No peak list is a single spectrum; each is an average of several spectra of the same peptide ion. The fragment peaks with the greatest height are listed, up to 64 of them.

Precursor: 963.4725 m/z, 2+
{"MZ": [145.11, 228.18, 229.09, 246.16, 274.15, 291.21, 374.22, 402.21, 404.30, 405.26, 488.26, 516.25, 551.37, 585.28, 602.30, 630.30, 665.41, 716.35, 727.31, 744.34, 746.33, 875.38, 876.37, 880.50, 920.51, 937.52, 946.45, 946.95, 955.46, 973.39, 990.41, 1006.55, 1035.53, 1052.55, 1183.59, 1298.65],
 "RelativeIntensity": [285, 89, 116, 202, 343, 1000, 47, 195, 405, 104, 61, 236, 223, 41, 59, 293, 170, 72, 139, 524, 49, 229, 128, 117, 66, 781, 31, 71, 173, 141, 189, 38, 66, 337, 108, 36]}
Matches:
#1 [iTRAQ4plex]-EQNNNMNGGGTNFIK[iTRAQ4plex], probability 99%
Molecular formula: C74[13C]6H128N24[15N]2O27S | Theoretical neutral mass: 1924.9305 Da | Share of listed intensity explained: 79% | Order not fixed by the main ion series: G9-T11
Fragment annotation:
- 145.11: cleaved tag
- 229.09: NN internal
- 246.16: a(1)
- 274.15: b(1)
- 291.21: y(1)
- 374.22: a(2)
- 402.21: b(2)
- 404.30: y(2)
- 488.26: a(3)
- 516.25: b(3)
- 551.37: y(3)
- 602.30: a(4)
- 630.30: b(4)
- 665.41: y(4)
- 716.35: a(5)
- 727.31: b(5)-NH3
- 744.34: b(5)
- 875.38: b(6)
- 876.37: b(6) 13C
- 880.50: y(7)
- 920.51: y(8)-NH3
- 937.52: y(8)

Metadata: The sample derives from Plasmodium falciparum. Fragmentation by HCD.